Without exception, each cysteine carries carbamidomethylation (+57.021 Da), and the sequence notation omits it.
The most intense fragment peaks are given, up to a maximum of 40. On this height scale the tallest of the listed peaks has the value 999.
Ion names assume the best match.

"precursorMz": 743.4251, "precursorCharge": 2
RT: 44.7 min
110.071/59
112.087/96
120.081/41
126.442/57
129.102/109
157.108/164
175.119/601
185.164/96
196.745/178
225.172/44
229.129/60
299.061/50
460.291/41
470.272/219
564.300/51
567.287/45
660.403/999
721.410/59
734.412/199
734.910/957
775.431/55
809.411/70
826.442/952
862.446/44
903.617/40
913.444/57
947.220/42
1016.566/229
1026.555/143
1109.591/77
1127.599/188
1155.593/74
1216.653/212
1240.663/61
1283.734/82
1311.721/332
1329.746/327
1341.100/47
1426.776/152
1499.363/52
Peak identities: 112.087 is imm. R-17 | 157.108 is y1-18 | 175.119 is y1 | 229.129 is y2-17 | 460.291 is y4 | 470.272 is b4 | 564.300 is b10^2+ | 660.403 is y6 | 734.412 is p-18^2+ | 734.910 is p-17^2+ | 775.431 is y7 | 809.411 is b7-17 | 826.442 is b7 | 1016.566 is y9 | 1026.555 is b9 | 1109.591 is b10-18 | 1127.599 is b10 | 1216.653 is y11 | 1283.734 is a12 | 1311.721 is b12 | 1329.746 is y12
Candidates, best first:
1) RLAEQLDSITLAR | 99%
PTMs: none
Chemical formula: C63H112N20O21
Error: +3.1 ppm
Explained intensity: 82%
Bond coverage: 8 of 12
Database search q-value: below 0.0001
Precursor neutral mass: 1484.836 Da

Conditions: organism=Sordaria macrospora. Sample details: strain: R19027 (wild type); genotype: wild type; genome: PRJNA391581; material: mycelium; time: 7 days; medium: BMM liquid medium; method: trypsin digestion, pH 8. The protease here was trypsin.